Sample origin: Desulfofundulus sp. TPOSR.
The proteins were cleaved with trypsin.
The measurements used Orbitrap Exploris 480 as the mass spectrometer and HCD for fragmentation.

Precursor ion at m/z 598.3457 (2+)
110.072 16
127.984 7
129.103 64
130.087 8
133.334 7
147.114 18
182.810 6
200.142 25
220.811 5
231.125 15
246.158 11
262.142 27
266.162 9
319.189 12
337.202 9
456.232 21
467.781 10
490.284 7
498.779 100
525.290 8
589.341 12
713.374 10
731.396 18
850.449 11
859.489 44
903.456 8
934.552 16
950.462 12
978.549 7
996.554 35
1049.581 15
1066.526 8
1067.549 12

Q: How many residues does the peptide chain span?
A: The peptide is 10 residues long.

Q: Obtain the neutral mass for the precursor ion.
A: By the relation M = (m/z − 1.00728) × 2, M is 1194.677 Da.

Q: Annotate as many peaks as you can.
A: 147.114 is y(1), 262.142 is y(2), 731.396 is y(6), 859.489 is y(7), 996.554 is y(8), 498.779 is y(8)^2+, 200.142 is b(2), 337.202 is b(3), 934.552 is b(8), 467.781 is b(8)^2+, 1049.581 is b(9), 525.290 is b(9)^2+, 129.103 is y(1)-18, 130.087 is y(1)-17, 713.374 is y(6)-18, 978.549 is y(8)-18, 319.189 is b(3)-18, 589.341 is precursor-18^2+, 266.162 is int. KH, 110.072 is immonium H

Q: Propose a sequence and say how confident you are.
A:
- AKHKENLLDK (0.99)

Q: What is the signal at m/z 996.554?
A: m/z 996.554 is labelled y(8), which refers to the last 8 residues (HKENLLDK), charge 1+.

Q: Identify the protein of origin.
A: Ferredoxin (SAMN02745219_02238, A0A1M6I7X9, Desulfofundulus thermosubterraneus), residues 12 to 21.

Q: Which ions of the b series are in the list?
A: b2, b3, b8 and b9.